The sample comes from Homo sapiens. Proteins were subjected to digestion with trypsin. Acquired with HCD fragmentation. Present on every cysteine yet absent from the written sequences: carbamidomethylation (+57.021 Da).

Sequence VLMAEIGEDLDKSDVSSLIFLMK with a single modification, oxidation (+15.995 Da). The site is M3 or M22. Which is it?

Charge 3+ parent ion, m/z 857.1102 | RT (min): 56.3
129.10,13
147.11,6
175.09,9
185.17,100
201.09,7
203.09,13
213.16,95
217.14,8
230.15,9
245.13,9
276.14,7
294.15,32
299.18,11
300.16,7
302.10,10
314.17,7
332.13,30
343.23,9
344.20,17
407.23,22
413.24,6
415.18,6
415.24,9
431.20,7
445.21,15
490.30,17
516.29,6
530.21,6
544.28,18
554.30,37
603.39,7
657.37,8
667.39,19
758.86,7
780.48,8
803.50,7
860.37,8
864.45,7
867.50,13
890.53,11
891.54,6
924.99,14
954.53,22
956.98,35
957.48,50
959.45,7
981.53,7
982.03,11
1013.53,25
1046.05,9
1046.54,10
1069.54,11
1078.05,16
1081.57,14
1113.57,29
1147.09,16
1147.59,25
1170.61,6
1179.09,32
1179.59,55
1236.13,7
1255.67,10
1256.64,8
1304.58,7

y2+ at 294.15, y4+ at 554.30 and y17++ at 956.98 will fit M22 but will not fit M3. The site turns out to be M22: VLMAEIGEDLDKSDVSSLIFLM[Oxidation]K.

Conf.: 99%
Identified fragments: 129.10 -> y1-H2O+; 147.11 -> y1+; 175.09 -> MA-CO internal; 185.17 -> a2+; 201.09 -> AE internal; 203.09 -> MA internal; 213.16 -> b2+; 217.14 -> LM-CO internal; 230.15 -> y2-CH4SO+; 245.13 -> LM internal; 276.14 -> y2-H2O+; 294.15 -> y2+; 300.16 -> EIG internal; 302.10 -> GED internal; 314.17 -> AEI internal; 332.13 -> MAE internal; 343.23 -> y3-CH4SO+; 344.20 -> b3+; 407.23 -> y3+; 415.18 -> IGED internal; 415.24 -> b4+; 445.21 -> LMAE internal; 490.30 -> y4-CH4SO+; 516.29 -> a5+; 544.28 -> b5+; 554.30 -> y4+; 603.39 -> y5-CH4SO+; 657.37 -> b6+; 667.39 -> y5+; 758.86 -> b14++; 780.48 -> y6+; 803.50 -> y7-CH4SO+; 867.50 -> y7+; 924.99 -> y17-CH4SO++; 954.53 -> y8+; 956.98 -> y17++; 957.48 -> y17++ 13C; 981.53 -> y18-CH4SO++; 982.03 -> y18-CH4SO++ 13C; 1013.53 -> y18++; 1046.05 -> y19-CH4SO++; 1069.54 -> y19-NH3++; 1078.05 -> y19++; 1081.57 -> y20-CH4SO++; 1113.57 -> y20++; 1147.09 -> y21-CH4SO++; 1147.59 -> y21-CH4SO++ 13C; 1179.09 -> y21++; 1179.59 -> y21++ 13C; 1255.67 -> y11+